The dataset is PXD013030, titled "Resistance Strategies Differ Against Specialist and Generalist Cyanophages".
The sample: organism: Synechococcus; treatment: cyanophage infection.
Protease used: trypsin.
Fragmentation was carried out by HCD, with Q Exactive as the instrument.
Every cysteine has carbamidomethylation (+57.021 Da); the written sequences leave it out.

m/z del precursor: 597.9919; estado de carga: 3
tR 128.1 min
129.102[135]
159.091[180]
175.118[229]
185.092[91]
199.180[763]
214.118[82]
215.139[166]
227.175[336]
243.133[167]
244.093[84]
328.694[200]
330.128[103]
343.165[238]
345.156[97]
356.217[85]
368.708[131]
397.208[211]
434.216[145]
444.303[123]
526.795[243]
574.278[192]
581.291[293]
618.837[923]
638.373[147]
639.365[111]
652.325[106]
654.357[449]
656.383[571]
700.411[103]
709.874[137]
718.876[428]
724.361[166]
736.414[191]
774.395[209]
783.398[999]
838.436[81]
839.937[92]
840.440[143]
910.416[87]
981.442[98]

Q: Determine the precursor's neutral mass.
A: It comes to 1790.954 Da, via (m/z − 1.00728) × 3.

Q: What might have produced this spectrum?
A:
  LLEEAPSPALDPDLRR [99%]

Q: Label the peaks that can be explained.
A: 783.398 = y14++; 618.837 = y11++; 199.180 = a2+; 656.383 = y5+; 654.357 = y12++; 718.876 = y13++; 227.175 = b2+; 581.291 = internal PSPALD; 526.795 = y9++; 175.118 = y1+; 397.208 = internal PALD; 774.395 = y14-H2O++; 328.694 = y5++; 243.133 = internal LE; 215.139 = internal LE-CO; 638.373 = y5-H2O+; 840.440 = y15++ M+1; 709.874 = y13-H2O++; 444.303 = y3+; 330.128 = internal EEA; 839.937 = y15++; 185.092 = internal PS; 356.217 = b3+

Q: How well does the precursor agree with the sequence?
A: A theoretical m/z of 597.9915 puts the error at +0.7 ppm.

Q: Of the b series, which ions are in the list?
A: b2 and b3.

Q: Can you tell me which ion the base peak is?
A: m/z 783.398 represents y14++, namely the last 14 residues (EEAPSPALDPDLRR), charge 2+.